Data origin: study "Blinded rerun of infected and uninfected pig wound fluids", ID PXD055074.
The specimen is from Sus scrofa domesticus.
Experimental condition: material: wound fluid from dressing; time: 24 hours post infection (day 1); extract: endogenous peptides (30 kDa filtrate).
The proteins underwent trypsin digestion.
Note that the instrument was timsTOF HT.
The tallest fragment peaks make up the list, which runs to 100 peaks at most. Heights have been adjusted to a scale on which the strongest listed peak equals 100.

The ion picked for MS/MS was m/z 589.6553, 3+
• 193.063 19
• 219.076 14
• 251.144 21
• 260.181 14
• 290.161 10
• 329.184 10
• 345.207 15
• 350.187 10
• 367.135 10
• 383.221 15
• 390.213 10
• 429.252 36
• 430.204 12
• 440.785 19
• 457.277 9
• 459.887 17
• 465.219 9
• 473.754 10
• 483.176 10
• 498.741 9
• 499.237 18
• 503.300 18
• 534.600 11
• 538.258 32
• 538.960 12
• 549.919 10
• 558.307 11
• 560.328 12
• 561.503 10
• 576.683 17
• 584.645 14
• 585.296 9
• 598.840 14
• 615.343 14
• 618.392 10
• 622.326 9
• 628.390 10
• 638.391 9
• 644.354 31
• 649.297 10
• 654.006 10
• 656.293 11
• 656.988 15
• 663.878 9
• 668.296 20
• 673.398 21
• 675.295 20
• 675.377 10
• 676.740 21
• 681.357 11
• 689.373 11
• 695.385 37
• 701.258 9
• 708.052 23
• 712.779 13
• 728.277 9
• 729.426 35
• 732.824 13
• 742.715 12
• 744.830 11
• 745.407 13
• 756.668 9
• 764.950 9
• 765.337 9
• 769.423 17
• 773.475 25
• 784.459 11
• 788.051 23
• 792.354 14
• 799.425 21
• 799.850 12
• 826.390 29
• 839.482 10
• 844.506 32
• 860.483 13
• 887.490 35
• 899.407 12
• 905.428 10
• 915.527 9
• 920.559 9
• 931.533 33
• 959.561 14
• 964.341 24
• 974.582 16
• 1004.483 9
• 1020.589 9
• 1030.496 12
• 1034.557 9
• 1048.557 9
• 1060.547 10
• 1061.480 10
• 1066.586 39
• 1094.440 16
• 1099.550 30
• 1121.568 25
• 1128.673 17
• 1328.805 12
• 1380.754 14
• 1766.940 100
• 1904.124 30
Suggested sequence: HLSAEEKEAVLGLWGK
Reliability: toss-up, 55%
Neutral mass: 1765.944 Da
Marked peaks:
390.213 y3
503.300 y4
538.258 b5
560.328 y5
615.343 y11 2+
649.297 b6-H2O
673.398 y6
689.373 b13 2+
1766.940 parent